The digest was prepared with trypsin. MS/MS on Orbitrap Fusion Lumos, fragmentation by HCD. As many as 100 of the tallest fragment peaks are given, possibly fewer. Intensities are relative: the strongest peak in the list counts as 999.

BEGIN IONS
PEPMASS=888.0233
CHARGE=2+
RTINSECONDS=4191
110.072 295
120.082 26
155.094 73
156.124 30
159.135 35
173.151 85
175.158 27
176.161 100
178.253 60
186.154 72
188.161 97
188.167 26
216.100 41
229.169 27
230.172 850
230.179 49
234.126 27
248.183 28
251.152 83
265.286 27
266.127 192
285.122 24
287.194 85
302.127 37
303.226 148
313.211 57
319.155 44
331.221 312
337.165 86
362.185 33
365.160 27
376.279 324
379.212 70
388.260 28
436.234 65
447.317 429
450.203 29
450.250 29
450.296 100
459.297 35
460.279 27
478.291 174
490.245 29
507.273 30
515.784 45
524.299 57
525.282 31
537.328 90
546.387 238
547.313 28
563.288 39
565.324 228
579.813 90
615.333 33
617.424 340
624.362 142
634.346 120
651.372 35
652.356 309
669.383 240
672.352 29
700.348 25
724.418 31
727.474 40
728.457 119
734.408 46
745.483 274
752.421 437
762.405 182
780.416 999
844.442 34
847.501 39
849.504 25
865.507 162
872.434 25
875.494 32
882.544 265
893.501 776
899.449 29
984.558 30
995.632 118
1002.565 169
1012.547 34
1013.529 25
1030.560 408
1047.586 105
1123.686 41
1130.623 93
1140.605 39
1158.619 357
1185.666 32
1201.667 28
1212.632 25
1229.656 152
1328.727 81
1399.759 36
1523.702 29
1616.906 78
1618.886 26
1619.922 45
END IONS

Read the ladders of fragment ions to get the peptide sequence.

A neutral mass of 1774.032 Da follows from the precursor at m/z 888.0233 with charge 2+.

Reading from the C-terminal end, the y series starts at water plus a proton (19.018):
y1 376.279: +357.261 = K(+229.16)
y2 447.317: +71.038 = A
y3 546.387: +99.070 = V
y4 617.424: +71.037 = A
y5 745.483: +128.059 = Q
y6 882.544: +137.061 = H
y7 995.632: +113.088 = L/I
y8 1123.686: +128.054 = Q
Remaining mass between the last y ion and MH+: 651.35 = a stretch of undetermined residues

b ladder as read from the N-terminus, with a proton (1.007) as the base:
b1 331.221: +330.214 = T with the terminal +229.16
b2 478.291: +147.070 = F
b3 565.324: +87.033 = S
b4 652.356: +87.032 = S
b5 780.416: +128.060 = Q
b6 893.501: +113.085 = L/I
b7 1030.560: +137.059 = H
b8 1158.619: +128.059 = Q
b9 1229.656: +71.037 = A
b10 1328.727: +99.071 = V
b11 1399.759: +71.032 = A
Difference between MH+ less water and the last b ion: 357.27 = K(+229.16)

(tmt)-TFSSQLHQAVAK(tmt) matches; calculated mass 1774.014 Da. The mass differences alone cannot distinguish L from I.

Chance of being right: 99%
Fragment ions: y_1 at 376.28 | y_2 at 447.32 | y_3 at 546.39 | y_4 at 617.42 | y_5 at 745.48 | y_6 at 882.54 | y_7 at 995.63 | y_8 at 1123.69 | b_1 at 331.22 | b_2 at 478.29 | b_3 at 565.32 | b_4 at 652.36 | b_5 at 780.42 | b_6 at 893.50 | b_7 at 1030.56 | b_7^2 at 515.78 | b_8 at 1158.62 | b_8^2 at 579.81 | b_9 at 1229.66 | b_9^2 at 615.33 | b_10 at 1328.73 | b_11 at 1399.76 | y_5-NH3 at 728.46 | b_2-H2O at 460.28 | b_3-H2O at 547.31 | b_4-H2O at 634.35 | b_5-H2O at 762.41 | b_6-H2O at 875.49 | b_7-H2O at 1012.55 | b_7-NH3 at 1013.53 | b_7-NH3^2 at 507.27 | b_8-H2O at 1140.61 | b_9-NH3 at 1212.63 | a_1 at 303.23 | a_2 at 450.30 | a_3 at 537.33 | a_4 at 624.36 | a_5 at 752.42 | a_6 at 865.51 | a_7 at 1002.57 | a_8 at 1130.62 | a_9 at 1201.67 | internal SQ at 216.10 | internal LH at 251.15 | internal HQ at 266.13 | internal HQA at 337.17 | internal QLH at 379.21 | internal HQAV at 436.23 | internal FSSQ at 450.20 | internal LHQA at 450.25 | H immonium at 110.07 | F immonium at 120.08 | cleaved tag at 230.17